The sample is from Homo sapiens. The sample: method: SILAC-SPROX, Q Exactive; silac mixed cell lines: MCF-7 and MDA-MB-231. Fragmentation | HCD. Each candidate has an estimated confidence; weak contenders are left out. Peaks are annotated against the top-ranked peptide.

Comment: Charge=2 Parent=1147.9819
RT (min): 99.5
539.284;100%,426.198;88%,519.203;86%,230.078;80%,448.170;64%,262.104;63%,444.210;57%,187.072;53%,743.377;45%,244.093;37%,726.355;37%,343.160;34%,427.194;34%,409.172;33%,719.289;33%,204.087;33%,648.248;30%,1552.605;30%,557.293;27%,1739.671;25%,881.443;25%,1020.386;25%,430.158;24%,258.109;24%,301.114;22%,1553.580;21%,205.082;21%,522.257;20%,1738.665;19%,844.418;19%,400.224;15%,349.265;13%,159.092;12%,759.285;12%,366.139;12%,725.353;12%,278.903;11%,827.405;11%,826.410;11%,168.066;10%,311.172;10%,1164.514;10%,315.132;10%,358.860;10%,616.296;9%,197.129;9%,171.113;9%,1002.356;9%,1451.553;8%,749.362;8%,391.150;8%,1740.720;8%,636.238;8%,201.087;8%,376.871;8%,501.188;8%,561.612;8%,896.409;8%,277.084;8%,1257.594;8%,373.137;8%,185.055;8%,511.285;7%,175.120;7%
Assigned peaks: [(205.082, "y2"), (262.104, "y3"), (391.150, "y4"), (448.170, "y5"), (519.203, "y6"), (648.248, "y7"), (719.289, "y8"), (1020.386, "y11"), (1451.553, "y15"), (1552.605, "y16"), (1738.665, "y17"), (230.078, "b2"), (343.160, "b3"), (444.210, "b4"), (557.293, "b5"), (743.377, "b6"), (844.418, "b7"), (187.072, "y2-H2O"), (244.093, "y3-H2O"), (373.137, "y4-H2O"), (430.158, "y5-H2O"), (501.188, "y6-H2O"), (1002.356, "y11-H2O"), (426.198, "b4-H2O"), (539.284, "b5-H2O"), (725.353, "b6-H2O"), (726.355, "b6-NH3"), (826.410, "b7-H2O"), (827.405, "b7-NH3"), (1257.594, "b11-H2O"), (201.087, "internal-EA"), (258.109, "internal-EAG"), (301.114, "internal-QGD"), (315.132, "internal-AGEG"), (159.092, "imm. W"), (1739.671, "y17 iso1")]
Matches:
* DNLTLWTSDTQGDEAEAGEGGE (prob. 0.99)
Formula: C93H139N25O43 | Bonds covered: 14 of 21 | Neutral mass: 2293.949 Da | Residues whose order the peaks leave open: D1-N2, S8-Q11, G12-E14, G21-E22